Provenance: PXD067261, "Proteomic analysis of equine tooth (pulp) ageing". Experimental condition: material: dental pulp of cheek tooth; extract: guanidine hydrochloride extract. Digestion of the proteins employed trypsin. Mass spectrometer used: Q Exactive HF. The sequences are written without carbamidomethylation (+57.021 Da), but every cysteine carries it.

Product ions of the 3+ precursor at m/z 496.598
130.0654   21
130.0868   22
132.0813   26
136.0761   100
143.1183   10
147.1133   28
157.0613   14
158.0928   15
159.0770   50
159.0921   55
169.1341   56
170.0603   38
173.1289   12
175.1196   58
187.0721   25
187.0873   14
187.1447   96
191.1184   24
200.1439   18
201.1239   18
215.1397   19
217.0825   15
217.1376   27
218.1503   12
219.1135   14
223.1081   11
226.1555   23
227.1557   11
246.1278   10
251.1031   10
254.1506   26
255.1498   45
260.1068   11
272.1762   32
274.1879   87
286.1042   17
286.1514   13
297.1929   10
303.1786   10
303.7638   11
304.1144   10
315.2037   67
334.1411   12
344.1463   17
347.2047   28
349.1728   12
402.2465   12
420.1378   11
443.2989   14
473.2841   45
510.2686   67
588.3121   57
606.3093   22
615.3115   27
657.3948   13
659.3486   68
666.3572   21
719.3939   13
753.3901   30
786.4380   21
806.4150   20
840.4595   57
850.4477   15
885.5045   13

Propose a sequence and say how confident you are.
WLSSEVEDVKPAK (99%)

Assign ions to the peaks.
130.09 is y1-NH3; 147.11 is y1; 159.09 is W immonium; 201.12 is y2-NH3; 218.15 is y2; 272.18 is a2; 297.19 is y3-H2O; 315.20 is y3; 443.30 is y4; 657.39 is y6; 786.44 is y7; 885.50 is y8
Likely co-fragmented peptide: DAFADAVQR/2 at m/z 496.75, with 175.12 is y1; 187.07 is b2; 303.18 is y2; 334.14 is b3; 402.25 is y3; 473.28 is y4; 588.31 is y5; 659.35 is y6; 806.42 is y7